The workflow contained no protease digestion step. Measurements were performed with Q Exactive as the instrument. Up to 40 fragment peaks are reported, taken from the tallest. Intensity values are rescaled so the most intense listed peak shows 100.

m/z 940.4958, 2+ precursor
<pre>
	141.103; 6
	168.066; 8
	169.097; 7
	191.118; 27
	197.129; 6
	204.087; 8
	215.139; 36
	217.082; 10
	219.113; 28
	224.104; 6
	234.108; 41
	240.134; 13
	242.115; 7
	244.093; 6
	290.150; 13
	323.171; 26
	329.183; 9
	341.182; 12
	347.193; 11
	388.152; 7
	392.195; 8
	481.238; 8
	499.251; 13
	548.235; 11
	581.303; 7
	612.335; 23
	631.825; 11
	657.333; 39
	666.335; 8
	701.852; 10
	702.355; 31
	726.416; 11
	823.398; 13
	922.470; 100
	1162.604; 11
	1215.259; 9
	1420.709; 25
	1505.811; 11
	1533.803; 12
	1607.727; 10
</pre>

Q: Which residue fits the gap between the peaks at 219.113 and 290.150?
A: A difference of 71.037 is observed; it matches alanine (A), residue mass 71.037.

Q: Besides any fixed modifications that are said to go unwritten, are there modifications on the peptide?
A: No, none.

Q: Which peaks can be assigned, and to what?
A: 234.108 y2 +TN, 347.193 y3 +I, 219.113 b2 +FA, 290.150 b3 +A, 548.235 b5 +EE, 823.398 b7 +FK, 922.470 b8 +V, 581.303 b11++ +PAA, 631.825 b12++ +T, 1420.709 b14 +SA, 1533.803 b15 +I, 217.082 y2-NH3, 329.183 y3-H2O, 666.335 b13-H2O++, 701.852 b14-H2O++, 191.118 a2, 141.103 int. PA-CO, 169.097 int. PA, 197.129 int. VP, 215.139 int. IT, 240.134 int. PAA, 341.182 int. PAAT, 499.251 int. PAATSA

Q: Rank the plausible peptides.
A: FAAEEFKVPAATSAIITN 99%

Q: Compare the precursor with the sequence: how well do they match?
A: Calculated m/z: 940.4936; error: +2.3 ppm.